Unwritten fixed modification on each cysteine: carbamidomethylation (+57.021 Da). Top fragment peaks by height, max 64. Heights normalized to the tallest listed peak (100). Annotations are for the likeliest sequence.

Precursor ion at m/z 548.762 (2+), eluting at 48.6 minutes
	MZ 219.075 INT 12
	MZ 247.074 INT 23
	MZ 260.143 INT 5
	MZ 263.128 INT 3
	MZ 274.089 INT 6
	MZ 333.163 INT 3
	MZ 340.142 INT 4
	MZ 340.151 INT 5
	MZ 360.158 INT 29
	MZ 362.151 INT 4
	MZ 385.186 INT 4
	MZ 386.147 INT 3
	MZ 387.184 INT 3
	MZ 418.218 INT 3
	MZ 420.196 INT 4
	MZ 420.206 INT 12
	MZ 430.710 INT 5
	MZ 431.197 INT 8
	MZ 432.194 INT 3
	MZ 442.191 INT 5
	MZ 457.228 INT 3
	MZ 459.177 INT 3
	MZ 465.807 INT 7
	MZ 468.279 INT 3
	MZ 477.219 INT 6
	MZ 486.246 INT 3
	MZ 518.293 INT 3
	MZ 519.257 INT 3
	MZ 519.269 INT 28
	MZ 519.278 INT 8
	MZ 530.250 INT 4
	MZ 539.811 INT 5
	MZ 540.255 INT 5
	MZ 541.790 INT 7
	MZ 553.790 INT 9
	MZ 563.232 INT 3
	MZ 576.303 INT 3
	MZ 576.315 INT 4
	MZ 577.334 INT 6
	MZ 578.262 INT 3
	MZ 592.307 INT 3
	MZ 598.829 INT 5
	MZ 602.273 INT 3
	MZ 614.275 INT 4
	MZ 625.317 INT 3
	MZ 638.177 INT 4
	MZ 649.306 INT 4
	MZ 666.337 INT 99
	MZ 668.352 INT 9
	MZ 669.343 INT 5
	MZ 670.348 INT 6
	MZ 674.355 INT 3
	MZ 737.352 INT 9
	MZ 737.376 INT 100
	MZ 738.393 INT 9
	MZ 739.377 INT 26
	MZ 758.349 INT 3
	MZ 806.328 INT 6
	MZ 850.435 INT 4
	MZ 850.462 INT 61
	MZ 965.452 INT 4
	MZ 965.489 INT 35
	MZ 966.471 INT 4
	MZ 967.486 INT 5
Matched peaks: {"y3+": 420.206, "y4+": 519.269, "y4++": 260.143, "y5+": 666.337, "y6+": 737.376, "y7+": 850.462, "y8+": 965.489, "b2+": 247.074, "b3+": 360.158, "b4+": 431.197, "b5+": 578.262, "y5-NH3+": 649.306, "p-NH3++": 540.255}
Likeliest peptide: MDLAFVNMR
Est. probability: 99%
Other possibilities: none found
Modifications: none; Chemical formula: C47H77N13O13S2; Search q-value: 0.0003; Species: Candidatus Lokiarchaeum; Measured neutral mass: 1095.509 Da; Residues the ladder does not order: N7-R9

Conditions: Sample organism: Candidatus Lokiarchaeum ossiferum. Recorded for this sample: material: formaldehyde-crosslinked cell lysate; treatment: anti-Lokiactin antibody pull-down; extract: immunoprecipitation, on-bead digest. Enzymatic digestion was performed using trypsin. Instrument of acquisition: timsTOF HT.